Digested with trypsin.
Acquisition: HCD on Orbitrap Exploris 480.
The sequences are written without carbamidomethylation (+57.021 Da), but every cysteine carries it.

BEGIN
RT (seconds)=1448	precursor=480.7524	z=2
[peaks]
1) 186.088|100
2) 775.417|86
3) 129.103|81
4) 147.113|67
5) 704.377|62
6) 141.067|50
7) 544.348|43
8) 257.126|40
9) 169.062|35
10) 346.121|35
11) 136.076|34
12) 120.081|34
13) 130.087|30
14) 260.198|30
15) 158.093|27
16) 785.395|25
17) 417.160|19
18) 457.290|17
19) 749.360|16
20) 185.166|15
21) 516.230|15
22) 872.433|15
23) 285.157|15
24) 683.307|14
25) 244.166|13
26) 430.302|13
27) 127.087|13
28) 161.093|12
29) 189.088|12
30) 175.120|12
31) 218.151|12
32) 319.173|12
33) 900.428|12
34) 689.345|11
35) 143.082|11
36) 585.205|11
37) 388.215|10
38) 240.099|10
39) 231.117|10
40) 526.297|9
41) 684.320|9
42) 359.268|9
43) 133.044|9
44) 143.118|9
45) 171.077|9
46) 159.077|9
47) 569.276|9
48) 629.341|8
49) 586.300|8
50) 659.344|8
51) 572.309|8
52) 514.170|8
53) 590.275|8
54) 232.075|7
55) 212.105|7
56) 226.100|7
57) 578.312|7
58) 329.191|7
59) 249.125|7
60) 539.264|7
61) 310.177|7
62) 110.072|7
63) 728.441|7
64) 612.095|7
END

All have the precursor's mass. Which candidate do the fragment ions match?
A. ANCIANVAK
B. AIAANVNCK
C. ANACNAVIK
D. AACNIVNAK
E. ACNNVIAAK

Result: C, ANACNAVIK. How many b and y ions does each candidate match? 6 for A, 1 for B, 11 for C, 5 for D and 4 for E.

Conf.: 0.99
Fragment matches: 186.088 -> b2, 775.417 -> y7, 129.103 -> y1-18, 147.113 -> y1, 704.377 -> y6, 544.348 -> y5, 257.126 -> b3, 169.062 -> b2-17, 346.121 -> internal NAC, 130.087 -> y1-17, 260.198 -> y2, 158.093 -> a2, 417.160 -> b4, 872.433 -> y8-17, 285.157 -> internal NAV, 430.302 -> y4, 585.205 -> b6-17, 388.215 -> y7^2+, 240.099 -> b3-17, 359.268 -> y3, 133.044 -> imm(C(cam)), 514.170 -> b5-17, 232.075 -> internal AC